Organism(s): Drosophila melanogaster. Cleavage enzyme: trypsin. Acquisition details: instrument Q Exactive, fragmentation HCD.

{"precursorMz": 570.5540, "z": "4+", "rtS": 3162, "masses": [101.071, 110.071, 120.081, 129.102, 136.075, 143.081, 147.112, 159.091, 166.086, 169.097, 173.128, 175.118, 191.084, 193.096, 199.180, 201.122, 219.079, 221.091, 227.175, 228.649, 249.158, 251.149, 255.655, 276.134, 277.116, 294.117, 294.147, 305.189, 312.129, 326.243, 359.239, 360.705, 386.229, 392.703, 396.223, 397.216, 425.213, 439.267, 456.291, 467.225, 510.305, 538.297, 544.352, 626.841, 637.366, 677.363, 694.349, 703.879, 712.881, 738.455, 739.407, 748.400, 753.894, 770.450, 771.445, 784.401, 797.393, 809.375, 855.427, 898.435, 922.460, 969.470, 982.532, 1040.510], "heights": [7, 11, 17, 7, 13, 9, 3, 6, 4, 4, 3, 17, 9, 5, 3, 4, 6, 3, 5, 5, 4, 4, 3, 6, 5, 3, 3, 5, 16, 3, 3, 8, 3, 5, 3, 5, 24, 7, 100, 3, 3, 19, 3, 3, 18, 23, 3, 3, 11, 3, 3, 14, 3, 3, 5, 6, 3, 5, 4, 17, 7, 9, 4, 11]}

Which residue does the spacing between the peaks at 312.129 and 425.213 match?
The gap equals 113.084 and corresponds to leucine or isoleucine (L/I), which has a residue mass of 113.084.

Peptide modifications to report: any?
Yes, record oxidation on M7.

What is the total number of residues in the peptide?
21 residues long.

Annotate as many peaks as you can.
* 110.071 = Imm-H
* 143.081 = int AA
* 169.097 = int PA
* 173.128 = int SI-28
* 175.118 = y(1)
* 191.084 = int M[Oxidation]A-28
* 199.180 = int LI-28
* 201.122 = int SI
* 219.079 = int M[Oxidation]A
* 227.175 = int LI
* 228.649 = y(4)^2
* 251.149 = int HL
* 294.117 = b(3)-18
* 312.129 = b(3)
* 326.243 = int LIV
* 359.239 = y(3)
* 392.703 = b(7)^2
* 397.216 = a(4)
* 425.213 = b(4)
* 439.267 = y(4)-17
* 456.291 = y(4)
* 510.305 = a(5)
* 538.297 = b(5)
* 626.841 = y(11)^2
* 637.366 = b(6)
* 677.363 = y(12)^2
* 703.879 = y(13)-18^2
* 712.881 = y(13)^2
* 748.400 = y(14)^2
* 784.401 = b(7)
* 982.532 = y(9)

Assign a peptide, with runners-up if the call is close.
1. SSHLIVM[Oxidation]AATNRPNSIDPALR: 0.99

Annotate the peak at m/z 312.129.
The peak at m/z 312.129 belongs to b(3), i.e. the first 3 residues (SSH), charge 1+.

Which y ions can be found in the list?
y1, y3, y4, y9, y11, y12, y13 and y14.

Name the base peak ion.
The peak at m/z 456.291 is assigned to y(4), which represents the last 4 residues (PALR), charge 1+.